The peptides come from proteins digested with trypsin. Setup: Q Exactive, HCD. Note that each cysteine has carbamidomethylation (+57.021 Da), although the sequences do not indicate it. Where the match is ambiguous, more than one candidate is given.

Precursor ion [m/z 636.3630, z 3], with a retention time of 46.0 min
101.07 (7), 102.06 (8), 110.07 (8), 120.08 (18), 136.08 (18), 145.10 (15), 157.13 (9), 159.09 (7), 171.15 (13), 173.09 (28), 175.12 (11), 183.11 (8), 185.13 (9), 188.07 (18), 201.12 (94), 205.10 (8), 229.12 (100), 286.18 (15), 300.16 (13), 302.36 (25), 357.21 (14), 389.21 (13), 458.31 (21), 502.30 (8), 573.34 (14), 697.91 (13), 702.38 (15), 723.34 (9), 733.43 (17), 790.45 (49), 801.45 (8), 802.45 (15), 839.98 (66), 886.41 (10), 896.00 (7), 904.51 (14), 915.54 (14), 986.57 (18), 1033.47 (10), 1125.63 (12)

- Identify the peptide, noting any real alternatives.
  1. VEVNALRPVNIEDLLGR: almost certain

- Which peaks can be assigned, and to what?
  b2 at 229.12, a2 at 201.12, y15^2 at 839.98, y14^2 at 790.45, y4 at 458.31, y13^2 at 733.43, y6 at 702.38, y16^2 at 904.51, y5 at 573.34, y12^2 at 697.91, y10 at 1125.63, y1 at 175.12, internal-AL at 185.13, internal-AL-CO at 157.13, Imm-E at 102.06, y16-NH3^2 at 896.00
Further peaks fit a co-eluting peptide: TAIAIDAIINQK (2+, m/z 635.87): b2 at 173.09, b3 at 286.18, b4 at 357.21, y3 at 389.21, y4 at 502.30, y7 at 801.45